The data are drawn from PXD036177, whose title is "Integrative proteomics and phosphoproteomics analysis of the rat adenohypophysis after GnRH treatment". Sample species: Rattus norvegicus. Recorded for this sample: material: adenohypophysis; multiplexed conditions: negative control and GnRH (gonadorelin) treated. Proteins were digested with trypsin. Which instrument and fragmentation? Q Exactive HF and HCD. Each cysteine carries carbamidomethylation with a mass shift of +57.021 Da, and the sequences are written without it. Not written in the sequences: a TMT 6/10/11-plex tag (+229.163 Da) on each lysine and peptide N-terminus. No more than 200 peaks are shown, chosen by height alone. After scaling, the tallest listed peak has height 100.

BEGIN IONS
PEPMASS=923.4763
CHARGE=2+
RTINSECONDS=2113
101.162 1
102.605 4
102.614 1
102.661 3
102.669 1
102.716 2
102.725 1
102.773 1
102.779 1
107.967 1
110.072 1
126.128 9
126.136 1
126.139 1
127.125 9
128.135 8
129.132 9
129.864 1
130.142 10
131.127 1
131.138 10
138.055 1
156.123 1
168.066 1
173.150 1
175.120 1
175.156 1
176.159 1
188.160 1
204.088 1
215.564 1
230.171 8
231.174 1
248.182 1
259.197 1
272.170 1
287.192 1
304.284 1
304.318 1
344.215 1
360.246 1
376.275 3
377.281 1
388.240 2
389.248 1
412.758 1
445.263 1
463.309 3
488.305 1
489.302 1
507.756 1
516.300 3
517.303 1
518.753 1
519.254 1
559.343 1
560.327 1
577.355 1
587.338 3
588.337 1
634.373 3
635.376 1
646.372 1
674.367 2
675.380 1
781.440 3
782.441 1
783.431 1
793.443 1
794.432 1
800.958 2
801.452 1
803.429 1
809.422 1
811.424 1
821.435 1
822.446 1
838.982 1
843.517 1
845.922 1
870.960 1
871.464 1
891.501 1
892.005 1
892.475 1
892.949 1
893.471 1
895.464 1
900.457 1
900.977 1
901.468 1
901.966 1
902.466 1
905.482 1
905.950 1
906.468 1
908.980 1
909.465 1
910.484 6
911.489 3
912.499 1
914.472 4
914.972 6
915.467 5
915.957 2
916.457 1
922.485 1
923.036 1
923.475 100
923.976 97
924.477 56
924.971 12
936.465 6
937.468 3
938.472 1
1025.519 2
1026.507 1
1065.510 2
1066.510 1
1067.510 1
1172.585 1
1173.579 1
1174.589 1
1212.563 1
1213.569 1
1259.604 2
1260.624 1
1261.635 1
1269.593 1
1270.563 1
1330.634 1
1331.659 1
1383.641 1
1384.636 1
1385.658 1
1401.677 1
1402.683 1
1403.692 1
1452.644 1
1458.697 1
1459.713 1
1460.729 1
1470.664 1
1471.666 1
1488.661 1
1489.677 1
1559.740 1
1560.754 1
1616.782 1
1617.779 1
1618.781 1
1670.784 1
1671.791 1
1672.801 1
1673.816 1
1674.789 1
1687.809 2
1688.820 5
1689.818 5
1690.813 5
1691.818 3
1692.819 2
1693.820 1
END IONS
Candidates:
- GTGAASFDEFGNSK | very high, 99%
Mods: only the fixed ones | Elemental formula: C75[13C]8H126N18[15N]2O27 | Calculated mass: 1844.9310 Da | Error: +3.8 ppm | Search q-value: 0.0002 | From protein: Transcription initiation factor IIB (Gtf2b, P62916) | Species: Rattus norvegicus | Neutral mass: 1844.938 Da
Peak assignments:
| m/z | ion |
|---|---|
| 923.475 | p++ |
| 923.976 | p++ 13C |
| 924.477 | p++ 13C2 |
| 924.971 | p++ 13C3 |
| 130.142 | tag reporter |
| 131.138 | tag reporter |
| 126.128 | tag reporter |
| 127.125 | tag reporter |
| 129.132 | tag reporter |
| 230.171 | intact tag |
| 128.135 | tag reporter |
| 936.465 | b8+ |
| 914.972 | p-NH3++ |
| 910.484 | y6+ |
| 915.467 | p-NH3++ 13C |
| 914.472 | p-H2O++ |
| 587.338 | b5+ |
| 634.373 | y4+ |
| 781.440 | y5+ |
| 937.468 | b8+ 13C |
| 516.300 | b4+ |
| 376.275 | y1+ |
| 911.489 | y6+ 13C |
| 463.309 | y2+ |
| 1065.510 | b9+ |
| 674.367 | b6+ |
| 388.240 | b2+ |
| 1259.604 | y9+ |
| 1025.519 | y7+ |
| 287.192 | b1+ |
| 1212.563 | b10+ |
| 445.263 | b3+ |
| 1330.634 | y10+ |
| 892.475 | y6-H2O+ |
| 1172.585 | y8+ |
| 577.355 | y3+ |
| 821.435 | b7+ |
| 1066.510 | b9+ 13C |
| 782.441 | y5+ 13C |
| 1458.697 | y12+ |
| 1383.641 | b12+ |
| 488.305 | a4+ |
| 1269.593 | b11+ |
| 1384.636 | b12+ 13C |
| 635.376 | y4+ 13C |
| 377.281 | y1+ 13C |
| 893.471 | y6-H2O+ 13C |
| 1213.569 | b10+ 13C |
| 360.246 | a2+ |
| 1459.713 | y12+ 13C |
| 1401.677 | y11+ |
| 1173.579 | y8+ 13C |
| 517.303 | b4+ 13C |
| 588.337 | b5+ 13C |
| 793.443 | a7+ |
| 938.472 | b8+ 13C2 |
| 231.174 | intact tag 13C |
| 559.343 | y3-H2O+ |
| 646.372 | a6+ |
| 560.327 | y3-NH3+ |
| 1402.683 | y11+ 13C |
| 1470.664 | b13+ |
| 259.197 | a1+ |
| 1471.666 | b13+ 13C |
| 1559.740 | y13+ |
| 912.499 | y6+ 13C2 |
| 822.446 | b7+ 13C |
| 1067.510 | b9+ 13C2 |
| 803.429 | b7-H2O+ |
| 1560.754 | y13+ 13C |
| 1460.729 | y12+ 13C2 |
| 1174.589 | y8+ 13C2 |
| 1403.692 | y11+ 13C2 |
| 1452.644 | b13-H2O+ |
| 126.136 | tag reporter |